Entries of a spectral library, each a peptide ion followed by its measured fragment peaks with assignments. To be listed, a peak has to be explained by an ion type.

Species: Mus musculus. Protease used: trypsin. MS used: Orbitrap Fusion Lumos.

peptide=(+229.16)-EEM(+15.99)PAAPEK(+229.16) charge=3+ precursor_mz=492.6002
141.1024 = 0.081 [internal PA-CO]
169.0975 = 0.054 [internal PA]
230.1704 = 0.335 [intact tag]
301.6895 = 0.121 [y3++]
331.2181 = 0.029 [a1]
359.2134 = 0.188 [b1]
376.2763 = 0.523 [y1]
460.2609 = 0.065 [a2]
487.3097 = 0.065 [y2-H2O]
488.2561 = 0.465 [b2]
505.3192 = 0.324 [y2]
571.2932 = 0.265 [b3-CH4SO]
584.3599 = 0.030 [y3-H2O]
602.3721 = 0.469 [y3]
635.2916 = 1.000 [b3]
673.4091 = 0.176 [y4]
739.3846 = 0.077 [b5-CH4SO]
803.3823 = 0.048 [b5]
Posterior probability: 99%

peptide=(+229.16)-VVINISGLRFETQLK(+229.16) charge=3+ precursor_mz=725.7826
120.0811 = 0.105 [imm F]
143.1183 = 0.039 [internal GL-CO]
171.1132 = 0.038 [internal GL]
200.1398 = 0.032 [internal IN-CO]
228.1348 = 0.052 [internal IN]
230.1707 = 1.000 [intact tag]
301.2445 = 0.288 [a1]
327.2036 = 0.042 [internal VIN]
329.2395 = 0.414 [b1]
376.2768 = 0.299 [y1]
400.3130 = 0.053 [a2]
428.3080 = 0.317 [b2]
489.3612 = 0.147 [y2]
541.3926 = 0.167 [b3]
591.3834 = 0.032 [b9++]
600.3930 = 0.030 [y3-NH3]
617.4199 = 0.073 [y3]
655.4357 = 0.298 [b4]
718.4678 = 0.147 [y4]
720.1125 = 0.048 [prec-NH3+++]
768.5201 = 0.102 [b5]
817.9770 = 0.041 [y12++]
818.4788 = 0.074 [y12++ iso1]
847.5104 = 0.060 [y5]
855.5524 = 0.062 [b6]
874.5190 = 0.054 [y13++]
912.5736 = 0.078 [b7]
924.0531 = 0.090 [y14++]
994.5792 = 0.100 [y6]
1133.6528 = 0.033 [y7-NH3]
1164.7330 = 0.031 [b9-NH3]
1303.7584 = 0.030 [y9-NH3]
1390.7874 = 0.034 [y10-NH3]
1391.7906 = 0.038 [y10-NH3 iso1]
Posterior probability: 99%

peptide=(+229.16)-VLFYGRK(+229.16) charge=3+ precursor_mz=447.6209
120.0810 = 0.261 [imm F]
136.0760 = 0.302 [imm Y]
230.1705 = 1.000 [intact tag]
233.1652 = 0.037 [internal LF-CO]
258.1791 = 0.020 [y2-NH3++]
261.1600 = 0.027 [internal LF]
301.2443 = 0.140 [a1]
329.2392 = 0.352 [b1]
376.2763 = 0.322 [y1]
414.3280 = 0.048 [a2]
442.3230 = 0.515 [b2]
450.2697 = 0.020 [y5++]
506.8109 = 0.039 [y6++]
515.3503 = 0.020 [y2-NH3]
561.3969 = 0.048 [a3]
572.3721 = 0.189 [y3-NH3]
589.3917 = 0.128 [b3]
735.4358 = 0.075 [y4-NH3]
752.4573 = 0.033 [b4]
882.5042 = 0.040 [y5-NH3]
995.5869 = 0.023 [y6-NH3]
Posterior probability: 98%

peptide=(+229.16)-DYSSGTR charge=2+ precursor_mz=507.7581
136.0760 = 0.259 [imm Y]
157.1088 = 0.047 [y1-H2O]
158.0928 = 0.416 [y1-NH3]
175.1193 = 1.000 [y1]
230.1706 = 0.559 [intact tag]
259.1404 = 0.081 [y2-NH3]
345.1978 = 0.270 [b1]
403.1952 = 0.056 [y4-NH3]
420.2194 = 0.053 [y4]
480.2669 = 0.068 [a2]
498.7520 = 0.060 [prec-H2O++]
595.2935 = 0.149 [b3]
670.3161 = 0.419 [y6]
682.3252 = 0.149 [b4]
739.3466 = 0.181 [b5]
Posterior probability: 95%

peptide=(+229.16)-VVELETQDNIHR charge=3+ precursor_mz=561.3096
158.0929 = 0.031 [y1-NH3]
175.1194 = 0.306 [y1]
230.1142 = 0.044 [internal TQ]
230.1708 = 0.218 [intact tag]
270.1563 = 0.026 [y4++]
295.1521 = 0.078 [y2-NH3]
301.2445 = 0.106 [a1]
312.1787 = 0.177 [y2]
329.2395 = 0.270 [b1]
400.3132 = 0.040 [a2]
425.2628 = 0.072 [y3]
428.3078 = 0.301 [b2]
522.2793 = 0.050 [y4-NH3]
529.3559 = 0.127 [a3]
539.3060 = 0.223 [y4]
557.3506 = 1.000 [b3]
637.3057 = 0.033 [y5-NH3]
642.4400 = 0.079 [a4]
652.4244 = 0.022 [b4-H2O]
654.3332 = 0.239 [y5]
670.4351 = 0.382 [b4]
765.3655 = 0.104 [y6-NH3]
771.4827 = 0.052 [a5]
782.3915 = 0.135 [y6]
799.4775 = 0.228 [b5]
882.5139 = 0.033 [b6-H2O]
883.4388 = 0.158 [y7]
900.5262 = 0.024 [b6]
994.4703 = 0.034 [y8-H2O]
1012.4808 = 0.030 [y8]
Posterior probability: 99%